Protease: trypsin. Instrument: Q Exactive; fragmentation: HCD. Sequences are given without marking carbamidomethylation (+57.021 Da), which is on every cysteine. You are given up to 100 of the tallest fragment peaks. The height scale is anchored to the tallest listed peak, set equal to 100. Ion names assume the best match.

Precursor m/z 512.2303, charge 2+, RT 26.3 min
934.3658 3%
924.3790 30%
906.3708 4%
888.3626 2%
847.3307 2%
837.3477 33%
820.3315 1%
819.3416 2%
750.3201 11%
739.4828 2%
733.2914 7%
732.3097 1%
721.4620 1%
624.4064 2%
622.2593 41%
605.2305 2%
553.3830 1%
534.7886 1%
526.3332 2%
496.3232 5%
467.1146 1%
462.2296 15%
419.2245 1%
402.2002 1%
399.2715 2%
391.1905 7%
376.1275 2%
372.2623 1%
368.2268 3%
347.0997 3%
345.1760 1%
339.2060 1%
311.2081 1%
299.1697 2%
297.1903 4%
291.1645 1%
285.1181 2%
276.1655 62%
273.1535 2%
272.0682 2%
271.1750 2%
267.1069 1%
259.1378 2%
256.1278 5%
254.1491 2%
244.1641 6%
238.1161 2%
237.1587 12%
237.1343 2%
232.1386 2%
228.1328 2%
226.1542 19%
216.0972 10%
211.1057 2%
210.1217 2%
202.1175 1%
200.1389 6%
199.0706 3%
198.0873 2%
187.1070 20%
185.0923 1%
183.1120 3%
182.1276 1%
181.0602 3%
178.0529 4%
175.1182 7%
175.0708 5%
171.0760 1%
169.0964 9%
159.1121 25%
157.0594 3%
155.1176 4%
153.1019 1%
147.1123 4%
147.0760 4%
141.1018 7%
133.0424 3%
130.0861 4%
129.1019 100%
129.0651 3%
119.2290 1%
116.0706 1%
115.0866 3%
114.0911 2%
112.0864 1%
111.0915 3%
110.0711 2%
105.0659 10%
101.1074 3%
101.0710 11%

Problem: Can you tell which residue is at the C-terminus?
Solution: Arginine (R)

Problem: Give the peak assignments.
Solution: 175.1182 (y_1) | 276.1655 (y_2) | 391.1905 (y_3) | 462.2296 (y_4) | 622.2593 (y_5) | 750.3201 (y_6) | 837.3477 (y_7) | 924.3790 (y_8) | 187.1070 (b_2) | 402.2002 (b_4) | 259.1378 (y_2-NH3) | 605.2305 (y_5-NH3) | 732.3097 (y_6-H2O) | 733.2914 (y_6-NH3) | 819.3416 (y_7-H2O) | 906.3708 (y_8-H2O) | 169.0964 (b_2-H2O) | 256.1278 (b_3-H2O) | 159.1121 (a_2) | 147.0760 (int. SS-CO) | 157.0594 (int. SS-H2O) | 175.0708 (int. SS) | 198.0873 (int. SQ-H2O) | 216.0972 (int. SQ) | 347.0997 (int. CAD) | 376.1275 (int. SQC) | 101.0710 (Imm-Q) | 112.0864 (Imm-R-NH3) | 133.0424 (Imm-C(cam))

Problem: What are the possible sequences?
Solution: VSSQCADTR
Match probability: 99%
Other candidates: none in contention